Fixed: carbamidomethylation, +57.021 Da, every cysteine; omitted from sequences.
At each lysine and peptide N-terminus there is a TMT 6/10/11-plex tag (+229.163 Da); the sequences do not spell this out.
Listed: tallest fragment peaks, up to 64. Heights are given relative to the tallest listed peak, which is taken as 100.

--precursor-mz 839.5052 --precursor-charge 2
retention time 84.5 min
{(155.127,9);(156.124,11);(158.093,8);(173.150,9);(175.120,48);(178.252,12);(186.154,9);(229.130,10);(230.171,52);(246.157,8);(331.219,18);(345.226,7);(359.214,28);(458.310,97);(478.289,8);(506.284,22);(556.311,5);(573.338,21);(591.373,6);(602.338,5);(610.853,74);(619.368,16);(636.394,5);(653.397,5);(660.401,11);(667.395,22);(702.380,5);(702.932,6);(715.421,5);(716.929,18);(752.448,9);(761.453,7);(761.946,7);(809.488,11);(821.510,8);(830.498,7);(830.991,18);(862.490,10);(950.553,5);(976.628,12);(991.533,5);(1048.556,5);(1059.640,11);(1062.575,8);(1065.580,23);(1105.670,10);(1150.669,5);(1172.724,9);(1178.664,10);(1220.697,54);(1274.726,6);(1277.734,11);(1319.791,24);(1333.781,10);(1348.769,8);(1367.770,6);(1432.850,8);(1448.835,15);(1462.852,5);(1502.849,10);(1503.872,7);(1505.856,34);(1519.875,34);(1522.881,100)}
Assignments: 175.120 is y(1) +R; 246.157 is y(2) +A; 345.226 is y(3) +V; 458.310 is y(4) +L; 573.338 is y(5) +D; 702.380 is y(6) +E; 1059.640 is y(7) +K; 1172.724 is y(8) +L; 1319.791 is y(9) +F; 660.401 is y(9)++; 359.214 is b(1) +E; 506.284 is b(2) +F; 619.368 is b(3) +L; 976.628 is b(4) +K; 1105.670 is b(5) +E; 1220.697 is b(6) +D; 610.853 is b(6)++; 1333.781 is b(7) +L; 667.395 is b(7)++; 1432.850 is b(8) +V; 716.929 is b(8)++; 752.448 is b(9)++ +A; 158.093 is y(1)-NH3; 229.130 is y(2)-NH3; 556.311 is y(5)-NH3; 602.338 is b(6)-NH3++; 331.219 is a(1); 478.289 is a(2); 591.373 is a(3); 830.498 is precursor-H2O++; 830.991 is precursor-NH3++; 715.421 is LKED internal; 230.171 is cleaved tag
Interpretation: EFLKEDLVAR (prob. 0.99)
Mods: only the fixed ones
Elemental formula: C71[13C]8H130N16[15N]2O21
Calculated mass: 1676.9867 Da
Mass error: +5.4 ppm
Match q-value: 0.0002
Source protein: CO-methylating acetyl-CoA synthase (Dhaf_2797, B8FXA2)
Position in protein: 673-682
Species: Desulfitobacterium hafniense

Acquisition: The specimen is from Desulfitobacterium hafniense DCB-2. Sample conditions: strain: DCB-2; material: cells; extract: OFF-Gel peptide fraction; fraction: 02. The sample was digested using trypsin. Data were collected with HCD fragmentation on Orbitrap Fusion Lumos.